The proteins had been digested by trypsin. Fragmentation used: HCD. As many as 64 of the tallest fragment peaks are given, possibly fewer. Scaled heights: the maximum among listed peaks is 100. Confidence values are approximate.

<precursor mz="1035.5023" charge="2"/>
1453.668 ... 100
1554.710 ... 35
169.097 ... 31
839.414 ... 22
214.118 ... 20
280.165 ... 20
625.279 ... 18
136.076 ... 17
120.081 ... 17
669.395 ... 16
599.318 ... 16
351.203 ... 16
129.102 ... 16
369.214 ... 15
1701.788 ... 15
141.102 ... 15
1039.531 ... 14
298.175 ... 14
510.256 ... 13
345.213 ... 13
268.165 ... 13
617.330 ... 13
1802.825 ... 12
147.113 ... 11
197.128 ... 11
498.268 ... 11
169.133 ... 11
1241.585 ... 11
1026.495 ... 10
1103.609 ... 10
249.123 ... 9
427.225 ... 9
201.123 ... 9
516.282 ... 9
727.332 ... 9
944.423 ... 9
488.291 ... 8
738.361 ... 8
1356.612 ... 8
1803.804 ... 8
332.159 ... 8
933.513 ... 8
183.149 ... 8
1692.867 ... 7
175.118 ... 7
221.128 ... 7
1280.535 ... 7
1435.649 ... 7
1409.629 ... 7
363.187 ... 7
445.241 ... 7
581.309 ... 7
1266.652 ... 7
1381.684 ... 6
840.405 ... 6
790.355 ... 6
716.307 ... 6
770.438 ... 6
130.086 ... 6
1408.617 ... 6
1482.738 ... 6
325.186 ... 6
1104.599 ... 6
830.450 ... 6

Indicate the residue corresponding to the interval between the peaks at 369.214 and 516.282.
Difference 147.068, in line with phenylalanine (F) (residue mass 147.068).

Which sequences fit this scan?
APVTFTPDSDSITIDFTDK
Assignment confidence: 99%

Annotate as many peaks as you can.
* 147.113 = y1
* 363.187 = y3
* 510.256 = y4
* 625.279 = y5
* 738.361 = y6
* 839.414 = y7
* 1039.531 = y9
* 1241.585 = y11
* 1356.612 = y12
* 1453.668 = y13
* 727.332 = y13++
* 1554.710 = y14
* 1701.788 = y15
* 1802.825 = y16
* 169.097 = b2
* 268.165 = b3
* 369.214 = b4
* 516.282 = b5
* 617.330 = b6
* 129.102 = y1-H2O
* 130.086 = y1-NH3
* 1435.649 = y13-H2O
* 351.203 = b4-H2O
* 498.268 = b5-H2O
* 599.318 = b6-H2O
* 141.102 = a2
* 1026.495 = prec-H2O++
* 169.133 = int. PV-CO
* 197.128 = int. PV
* 201.123 = int. VT
* 221.128 = int. TF-CO
* 249.123 = int. TF
* 280.165 = int. PVT-H2O
* 298.175 = int. PVT
* 445.241 = int. PVTF
* 120.081 = immonium F

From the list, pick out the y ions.
y1, y3, y4, y5, y6, y7, y9, y11, y12, y13, y14, y15 and y16.

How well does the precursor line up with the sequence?
Calculation gives m/z 1035.4993, hence an error of +2.9 ppm.